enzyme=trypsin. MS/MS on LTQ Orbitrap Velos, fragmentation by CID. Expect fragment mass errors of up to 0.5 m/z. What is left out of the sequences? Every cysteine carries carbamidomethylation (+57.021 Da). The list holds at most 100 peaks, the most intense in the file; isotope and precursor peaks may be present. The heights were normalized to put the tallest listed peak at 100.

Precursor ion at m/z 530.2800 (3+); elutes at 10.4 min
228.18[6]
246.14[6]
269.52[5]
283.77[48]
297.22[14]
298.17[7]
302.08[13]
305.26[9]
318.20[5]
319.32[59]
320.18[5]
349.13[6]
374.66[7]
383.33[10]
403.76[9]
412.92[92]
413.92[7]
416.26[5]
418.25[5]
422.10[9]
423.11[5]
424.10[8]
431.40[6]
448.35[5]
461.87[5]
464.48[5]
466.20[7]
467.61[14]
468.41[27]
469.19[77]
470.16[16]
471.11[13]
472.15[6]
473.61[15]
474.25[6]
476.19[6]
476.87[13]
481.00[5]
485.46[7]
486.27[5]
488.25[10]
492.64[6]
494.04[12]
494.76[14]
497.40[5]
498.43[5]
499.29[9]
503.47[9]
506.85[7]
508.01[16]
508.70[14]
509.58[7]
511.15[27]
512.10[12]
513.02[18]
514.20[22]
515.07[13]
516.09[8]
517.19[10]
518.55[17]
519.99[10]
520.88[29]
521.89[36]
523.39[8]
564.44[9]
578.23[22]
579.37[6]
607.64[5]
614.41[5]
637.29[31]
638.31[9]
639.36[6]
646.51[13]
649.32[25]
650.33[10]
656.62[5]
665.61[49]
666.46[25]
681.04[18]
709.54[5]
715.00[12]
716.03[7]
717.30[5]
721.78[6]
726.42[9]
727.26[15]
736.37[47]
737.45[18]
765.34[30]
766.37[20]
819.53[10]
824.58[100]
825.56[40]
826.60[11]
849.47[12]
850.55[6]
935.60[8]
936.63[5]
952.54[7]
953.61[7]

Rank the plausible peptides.
#1 HCGNPAQPIEKPLK [confident]

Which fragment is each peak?
485.46 y4 | 614.41 y5 | 824.58 y7 | 412.92 y7++ | 952.54 y8 | 476.87 y8++ | 646.51 y12++ | 726.42 y13++ | 469.19 b4 | 283.77 b5++ | 637.29 b6 | 319.32 b6++ | 765.34 b7 | 383.33 b7++ | 488.25 b9++ | 665.61 b12++ | 470.16 b4 isotope | 638.31 b6 isotope | 825.56 y7 isotope

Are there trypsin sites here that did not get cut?
Zero missed sites.

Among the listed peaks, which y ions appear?
y4, y5, y7, y8, y12 and y13.